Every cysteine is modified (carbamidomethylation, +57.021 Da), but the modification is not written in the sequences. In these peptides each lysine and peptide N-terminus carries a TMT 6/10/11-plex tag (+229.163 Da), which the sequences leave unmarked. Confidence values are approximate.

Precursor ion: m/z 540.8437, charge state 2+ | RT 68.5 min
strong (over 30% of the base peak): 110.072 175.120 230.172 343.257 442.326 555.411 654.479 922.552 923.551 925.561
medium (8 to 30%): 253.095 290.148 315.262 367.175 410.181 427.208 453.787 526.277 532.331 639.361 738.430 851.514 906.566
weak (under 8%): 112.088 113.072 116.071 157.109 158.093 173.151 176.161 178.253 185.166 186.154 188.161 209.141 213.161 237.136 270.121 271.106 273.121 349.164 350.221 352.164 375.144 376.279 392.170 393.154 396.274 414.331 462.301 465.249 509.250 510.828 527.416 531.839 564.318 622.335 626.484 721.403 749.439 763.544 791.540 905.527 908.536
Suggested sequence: LVLVHDR
Confidence: confident
Alternatives: none
Monoisotopic mass: 1079.6654 Da
Bonds covered: 6 of 6
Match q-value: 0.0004
Species: Desulfitobacterium hafniense
Precursor neutral mass: 1079.673 Da
Order not fixed by the main ion series: none
Interpreted peaks:
110.072	imm H
112.088	imm R-NH3
157.109	y(1)-H2O+
158.093	y(1)-NH3+
175.120	y(1)+
185.166	VL-CO internal
209.141	VH-CO internal
213.161	VL internal
230.172	cleaved tag
237.136	VH internal
253.095	HD internal
273.121	y(2)-NH3+
290.148	y(2)+
315.262	a(1)+
343.257	b(1)+
350.221	LVH internal
352.164	VHD internal
396.274	b(5)++
410.181	y(3)-NH3+
414.331	a(2)+
427.208	y(3)+
442.326	b(2)+
453.787	b(6)++
465.249	LVHD internal
509.250	y(4)-NH3+
526.277	y(4)+
527.416	a(3)+
531.839	p-H2O++
532.331	p-NH3++
555.411	b(3)+
622.335	y(5)-NH3+
626.484	a(4)+
639.361	y(5)+
654.479	b(4)+
721.403	y(6)-NH3+
738.430	y(6)+
763.544	a(5)+
791.540	b(5)+
906.566	b(6)+

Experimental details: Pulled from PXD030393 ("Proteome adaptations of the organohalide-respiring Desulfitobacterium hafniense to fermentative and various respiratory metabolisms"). Organism of origin: Desulfitobacterium hafniense DCB-2. Digestion: trypsin. Instrument and fragmentation method: Orbitrap Fusion Lumos, HCD.